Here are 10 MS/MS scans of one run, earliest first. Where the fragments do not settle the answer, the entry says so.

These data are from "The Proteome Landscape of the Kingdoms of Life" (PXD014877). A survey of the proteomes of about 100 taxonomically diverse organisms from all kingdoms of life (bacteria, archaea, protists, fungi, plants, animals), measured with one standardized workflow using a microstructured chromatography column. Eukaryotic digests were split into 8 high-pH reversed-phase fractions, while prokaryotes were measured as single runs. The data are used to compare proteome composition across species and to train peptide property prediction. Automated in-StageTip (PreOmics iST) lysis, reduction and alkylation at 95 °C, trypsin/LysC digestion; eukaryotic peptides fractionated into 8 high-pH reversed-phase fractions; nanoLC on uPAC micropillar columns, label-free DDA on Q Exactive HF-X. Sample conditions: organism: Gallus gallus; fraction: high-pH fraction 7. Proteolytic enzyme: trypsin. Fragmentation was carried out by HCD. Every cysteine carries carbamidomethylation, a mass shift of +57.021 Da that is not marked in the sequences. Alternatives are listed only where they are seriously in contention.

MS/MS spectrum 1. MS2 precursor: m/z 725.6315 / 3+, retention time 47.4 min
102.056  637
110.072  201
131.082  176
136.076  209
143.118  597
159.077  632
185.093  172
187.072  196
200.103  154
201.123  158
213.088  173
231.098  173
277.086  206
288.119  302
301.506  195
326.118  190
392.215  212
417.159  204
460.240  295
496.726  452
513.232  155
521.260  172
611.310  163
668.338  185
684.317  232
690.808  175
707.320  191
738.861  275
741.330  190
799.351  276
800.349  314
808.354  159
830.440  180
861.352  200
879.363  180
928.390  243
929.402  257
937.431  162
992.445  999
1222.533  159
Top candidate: TGEEM(+15.99)ETGTTEPSHTGHEDL as its M+1 isotope
Conf.: highly likely, 90%
Modifications: oxidation on M5 | Matched intensity: 44% | Protein match: Cysteine rich with EGF like domains 2 (CRELD2, A0A8V0Y1R9) | Species: Gallus gallus | Order not shown by the fragments: T1-G2, M5-E6, G8-T9, T10-E11, P12-S13, H14-G16, H17-L20
Peak labels:
  102.056 E immonium
  110.072 H immonium
  131.082 a2
  159.077 b2
  288.119 b3
  417.159 b4
  496.726 y9^2
  513.232 y4
  690.808 y13^2
  741.330 y14^2
  808.354 y7
  879.363 y16^2
  992.445 y9
  1222.533 y11

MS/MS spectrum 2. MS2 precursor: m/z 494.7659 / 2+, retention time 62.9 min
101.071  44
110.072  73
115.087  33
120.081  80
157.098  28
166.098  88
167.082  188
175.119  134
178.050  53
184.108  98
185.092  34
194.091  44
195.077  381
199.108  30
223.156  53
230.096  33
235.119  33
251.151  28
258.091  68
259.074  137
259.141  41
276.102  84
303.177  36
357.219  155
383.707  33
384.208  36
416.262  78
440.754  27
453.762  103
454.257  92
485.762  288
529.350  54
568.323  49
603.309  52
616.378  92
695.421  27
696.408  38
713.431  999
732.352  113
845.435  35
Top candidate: QM(+15.99)PSLLQR
Conf.: almost certain, 99%
Modifications: oxidation on M2 | Matched intensity: 61% | Protein match: BH3-interacting domain death agonist (BID, Q8JGM8) | Species: Gallus gallus | Cleavage: one end was not made by the enzyme | Order not shown by the fragments: Q1-M2
Peak labels:
  101.071 a1
  157.098 PS-28 internal
  167.082 PS-18 internal
  175.119 y1
  185.092 PS internal
  258.091 b2-18
  259.074 b2-17
  276.102 b2
  303.177 y2
  357.219 y6^2
  416.262 y3
  485.762 precursor-18^2
  529.350 y4
  616.378 y5
  695.421 y6-18
  696.408 y6-17
  713.431 y6

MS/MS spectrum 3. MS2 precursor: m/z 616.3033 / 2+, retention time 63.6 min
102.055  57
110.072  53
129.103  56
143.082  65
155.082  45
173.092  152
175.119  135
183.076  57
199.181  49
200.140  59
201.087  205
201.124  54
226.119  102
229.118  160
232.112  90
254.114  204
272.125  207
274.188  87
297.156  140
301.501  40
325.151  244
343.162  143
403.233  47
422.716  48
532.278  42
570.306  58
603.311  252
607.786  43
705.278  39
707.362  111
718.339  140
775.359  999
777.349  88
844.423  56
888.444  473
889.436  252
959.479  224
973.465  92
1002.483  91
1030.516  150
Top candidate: EAAALGDAEEVR as its M+1 isotope
Conf.: almost certain, 99%
Modifications: none | Matched intensity: 73% | Order not shown by the fragments: E1-A2
Peak labels:
  102.055 a1
  143.082 AA internal
  173.092 a2
  175.119 y1
  183.076 b2-18
  201.087 b2
  201.124 EV-28 internal
  229.118 EV internal
  254.114 b3-18
  272.125 b3
  274.188 y2
  325.151 b4-18
  343.162 b4
  403.233 y3
  532.278 y4
  603.311 y5
  718.339 y6
  775.359 y7
  888.444 y8
  959.479 y9
  1030.516 y10

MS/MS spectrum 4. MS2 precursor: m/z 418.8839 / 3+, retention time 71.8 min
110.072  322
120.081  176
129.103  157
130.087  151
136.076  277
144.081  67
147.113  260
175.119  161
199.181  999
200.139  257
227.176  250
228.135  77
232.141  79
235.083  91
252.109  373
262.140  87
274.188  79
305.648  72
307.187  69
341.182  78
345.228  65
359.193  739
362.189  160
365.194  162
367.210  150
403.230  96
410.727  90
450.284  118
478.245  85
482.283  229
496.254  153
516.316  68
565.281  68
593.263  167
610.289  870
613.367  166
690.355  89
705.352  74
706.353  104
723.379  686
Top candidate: YGHHFPIEVR
Conf.: highly likely, 90%
Modifications: none | Matched intensity: 17% | Cleavage: one end was not made by the enzyme | Order not shown by the fragments: Y1-F5
Peak labels:
  110.072 H immonium
  120.081 F immonium
  136.076 Y immonium
  175.119 y1
  274.188 y2
  307.187 y5^2
  403.230 y3
  516.316 y4
  613.367 y5

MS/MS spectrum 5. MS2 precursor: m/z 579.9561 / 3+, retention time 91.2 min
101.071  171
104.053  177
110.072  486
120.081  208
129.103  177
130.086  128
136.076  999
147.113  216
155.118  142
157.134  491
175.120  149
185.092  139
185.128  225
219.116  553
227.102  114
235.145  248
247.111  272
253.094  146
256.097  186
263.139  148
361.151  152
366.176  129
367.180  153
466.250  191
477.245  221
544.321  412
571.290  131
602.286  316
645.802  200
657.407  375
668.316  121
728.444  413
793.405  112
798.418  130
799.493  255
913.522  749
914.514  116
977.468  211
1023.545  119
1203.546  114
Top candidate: ALYVSPESTDTAAFHK as its M+1 isotope
Conf.: highly likely, 90%
Modifications: none | Matched intensity: 37% | Order not shown by the fragments: A1-L2, Y3-V4, P6-E7, S8-H15
Peak labels:
  110.072 H immonium
  120.081 F immonium
  129.103 y1-18
  130.086 y1-17
  136.076 Y immonium
  147.113 y1
  157.134 a2
  185.128 b2
  602.286 y11^2
  645.802 y12^2
  977.468 y9

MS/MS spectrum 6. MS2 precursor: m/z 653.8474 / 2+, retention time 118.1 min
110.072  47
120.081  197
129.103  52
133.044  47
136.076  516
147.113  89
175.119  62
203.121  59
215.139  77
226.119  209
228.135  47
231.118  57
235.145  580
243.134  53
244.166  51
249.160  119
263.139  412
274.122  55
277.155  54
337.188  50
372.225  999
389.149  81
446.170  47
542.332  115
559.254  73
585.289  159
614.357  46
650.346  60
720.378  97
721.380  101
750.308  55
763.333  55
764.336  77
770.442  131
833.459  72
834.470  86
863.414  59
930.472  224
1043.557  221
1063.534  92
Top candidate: VYLCDIGIPQK as its M+1 isotope
Conf.: almost certain, 99%
Modifications: only the fixed ones | Matched intensity: 69% | Protein match: Enhancer of mRNA-decapping protein 3 (EDC3, Q5ZLS2) | Species: Gallus gallus | Order not shown by the fragments: V1-Y2, D5-I6, G7-I8, P9-Q10
Peak labels:
  129.103 y1-18
  133.044 C(cam) immonium
  136.076 Y immonium
  147.113 y1
  226.119 PQ internal
  235.145 a2
  249.160 YL-28 internal
  263.139 b2
  274.122 LC internal
  277.155 YL internal
  372.225 y3
  389.149 LCD internal
  446.170 CDIG internal
  542.332 y5
  770.442 y7
  930.472 y8
  1043.557 y9

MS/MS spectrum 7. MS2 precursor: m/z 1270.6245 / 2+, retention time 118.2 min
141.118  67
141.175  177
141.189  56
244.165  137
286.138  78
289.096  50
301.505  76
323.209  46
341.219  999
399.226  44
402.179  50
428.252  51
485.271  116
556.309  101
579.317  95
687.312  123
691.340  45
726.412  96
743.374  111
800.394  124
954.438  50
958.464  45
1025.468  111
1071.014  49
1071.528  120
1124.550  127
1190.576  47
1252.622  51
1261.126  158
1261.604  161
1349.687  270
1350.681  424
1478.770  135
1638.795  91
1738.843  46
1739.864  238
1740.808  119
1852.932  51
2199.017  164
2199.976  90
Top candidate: VGEICQITCKPEYAYGLAGSPPK as its M+2 isotope
Conf.: almost certain, 99%
Modifications: only the fixed ones | Matched intensity: 54% | Order not shown by the fragments: V1-E3, C5-Q6, T8-K10, E12-Y15, G16-L17, P22-K23
Peak labels:
  244.165 y2
  286.138 b3
  289.096 CQ internal
  323.209 y3-18
  341.219 y3
  399.226 b4
  402.179 ICQ internal
  428.252 y4
  485.271 y5
  556.309 y6
  687.312 b6
  726.412 y8
  800.394 b7
  1252.622 y12
  1349.687 y13
  1350.681 y13+i
  1738.843 y16

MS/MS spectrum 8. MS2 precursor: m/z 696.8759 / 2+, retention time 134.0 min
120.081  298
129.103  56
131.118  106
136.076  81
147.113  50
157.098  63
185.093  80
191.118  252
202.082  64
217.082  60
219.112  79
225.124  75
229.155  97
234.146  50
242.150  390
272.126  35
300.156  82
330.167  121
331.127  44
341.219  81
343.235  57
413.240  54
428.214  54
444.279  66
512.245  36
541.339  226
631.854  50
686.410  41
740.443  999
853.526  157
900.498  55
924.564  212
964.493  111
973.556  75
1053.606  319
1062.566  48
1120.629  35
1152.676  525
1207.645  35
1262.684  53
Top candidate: SPSFSSIIETPVK as its M+1 isotope
Conf.: highly likely, 90%
Modifications: none | Matched intensity: 18% | Protein match: Trafficking protein particle complex subunit 12 (TRAPPC12, A0A8V0XFJ5) | Species: Gallus gallus | Order not shown by the fragments: S1-P2, S5-I7, I8-E9, P11-V12
Peak labels:
  120.081 F immonium
  129.103 y1-18
  147.113 y1
  157.098 a2
  185.093 b2
  229.155 y2-17
  272.126 b3
  343.235 y3
  444.279 y4
  686.410 y6
  973.556 y9
  1120.629 y10

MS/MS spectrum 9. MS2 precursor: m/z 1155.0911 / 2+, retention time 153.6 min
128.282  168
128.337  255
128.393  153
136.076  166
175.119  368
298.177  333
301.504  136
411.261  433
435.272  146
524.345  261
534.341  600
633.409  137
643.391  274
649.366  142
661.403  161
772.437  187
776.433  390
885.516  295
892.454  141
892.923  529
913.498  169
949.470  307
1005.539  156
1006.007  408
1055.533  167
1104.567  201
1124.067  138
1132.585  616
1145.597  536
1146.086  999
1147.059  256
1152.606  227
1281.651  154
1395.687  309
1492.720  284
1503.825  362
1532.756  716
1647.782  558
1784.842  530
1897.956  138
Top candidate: TPVLLHDHNEFLNEDVFLR as its M+1 isotope
Conf.: almost certain, 99%
Modifications: none | Matched intensity: 73% | Protein match: N-acyl-aliphatic-L-amino acid amidohydrolase (ACY1, A0A8V1AGV2) | Species: Gallus gallus | Order not shown by the fragments: T1-P2, N13-E14, F17-L18
Peak labels:
  175.119 y1
  298.177 b3
  411.261 b4
  435.272 y3
  524.345 b5
  534.341 y4
  633.409 a6
  643.391 b6-18
  649.366 y5
  661.403 b6
  776.433 b7
  892.454 y7
  892.923 y14^2
  913.498 b8
  949.470 y15^2
  1005.539 y8
  1006.007 y16^2
  1055.533 y17^2
  1145.597 precursor-18^2
  1146.086 precursor-17^2
  1152.606 y9
  1281.651 y10
  1395.687 y11
  1532.756 y12
  1647.782 y13
  1784.842 y14

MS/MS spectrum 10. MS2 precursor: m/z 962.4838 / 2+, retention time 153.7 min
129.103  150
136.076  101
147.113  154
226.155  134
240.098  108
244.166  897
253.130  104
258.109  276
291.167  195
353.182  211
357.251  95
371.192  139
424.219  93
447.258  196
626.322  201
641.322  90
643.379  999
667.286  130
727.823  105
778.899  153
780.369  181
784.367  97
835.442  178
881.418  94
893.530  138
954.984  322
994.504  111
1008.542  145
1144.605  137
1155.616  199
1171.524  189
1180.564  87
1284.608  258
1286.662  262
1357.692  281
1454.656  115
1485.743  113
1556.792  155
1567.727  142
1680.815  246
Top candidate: FLD(-18.01)GDHLTLADCNLLPK
Conf.: about even, 45%
Other candidates: FLDGD(-18.01)HLTLADCNLLPK [about even, 45%]
The site of the modification is ambiguous.
Peak labels for the leading candidate:
  129.103 y1-18
  147.113 y1
  226.155 y2-18
  244.166 y2
  357.251 y3
  667.286 b6
  727.823 b13^2
  780.369 b7
  784.367 b14^2
  881.418 b8
  994.504 b9
  1144.605 y10
  1180.564 b11
  1567.727 b14
  1680.815 b15